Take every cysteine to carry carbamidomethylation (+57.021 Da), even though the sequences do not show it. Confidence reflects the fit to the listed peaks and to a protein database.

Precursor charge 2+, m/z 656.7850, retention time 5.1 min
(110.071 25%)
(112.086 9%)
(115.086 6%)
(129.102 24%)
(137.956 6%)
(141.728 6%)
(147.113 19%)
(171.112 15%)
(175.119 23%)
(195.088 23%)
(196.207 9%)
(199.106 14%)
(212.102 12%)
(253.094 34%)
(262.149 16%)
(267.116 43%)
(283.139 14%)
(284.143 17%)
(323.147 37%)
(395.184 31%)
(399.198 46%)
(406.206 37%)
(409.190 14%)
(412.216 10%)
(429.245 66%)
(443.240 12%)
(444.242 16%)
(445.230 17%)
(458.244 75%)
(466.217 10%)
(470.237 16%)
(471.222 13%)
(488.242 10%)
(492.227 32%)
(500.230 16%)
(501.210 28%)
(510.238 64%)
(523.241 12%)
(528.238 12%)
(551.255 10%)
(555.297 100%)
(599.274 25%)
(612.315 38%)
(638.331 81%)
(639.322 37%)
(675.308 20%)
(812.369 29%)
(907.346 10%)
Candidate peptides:
#1 DGRGDHPGDSGSR, secure
Chemical formula: C49H77N21O22 | Precursor mass error: +0.2 ppm | Intensity explained: 17% | Neutral mass: 1311.555 Da | Stretches of unproven order: G2-D5, P7-D9, S10-G11
Identified fragments:
(110.071 25%) [imm. H]
(112.086 9%) [imm. R-NH3]
(115.086 6%) [?]
(129.102 24%) [?]
(137.956 6%) [?]
(141.728 6%) [?]
(147.113 19%) [?]
(171.112 15%) [?]
(175.119 23%) [y1]
(195.088 23%) [?]
(196.207 9%) [?]
(199.106 14%) [?]
(212.102 12%) [?]
(253.094 34%) [?]
(262.149 16%) [y2]
(267.116 43%) [?]
(283.139 14%) [?]
(284.143 17%) [?]
(323.147 37%) [?]
(395.184 31%) [?]
(399.198 46%) [?]
(406.206 37%) [y4]
(409.190 14%) [?]
(412.216 10%) [?]
(429.245 66%) [?]
(443.240 12%) [?]
(444.242 16%) [?]
(445.230 17%) [?]
(458.244 75%) [?]
(466.217 10%) [?]
(470.237 16%) [?]
(471.222 13%) [?]
(488.242 10%) [?]
(492.227 32%) [?]
(500.230 16%) [?]
(501.210 28%) [b5]
(510.238 64%) [?]
(523.241 12%) [?]
(528.238 12%) [?]
(551.255 10%) [?]
(555.297 100%) [?]
(599.274 25%) [y12^2+]
(612.315 38%) [?]
(638.331 81%) [?]
(639.322 37%) [?]
(675.308 20%) [y7]
(812.369 29%) [y8]
(907.346 10%) [?]

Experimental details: The sample analysed here came from Homo sapiens. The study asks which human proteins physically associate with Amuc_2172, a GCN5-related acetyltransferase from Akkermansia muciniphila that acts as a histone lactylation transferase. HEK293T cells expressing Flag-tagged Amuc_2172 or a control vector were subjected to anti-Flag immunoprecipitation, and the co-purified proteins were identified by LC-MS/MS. Experimental condition: strain: HEK293T; material: cells; genotype: overexpression of Flag-tagged Amuc_2172; treatment: bait: Flag-Amuc_2172; extract: anti-Flag immunoprecipitation. The protease used was trypsin. Run on Orbitrap Fusion Lumos, fragmented with HCD.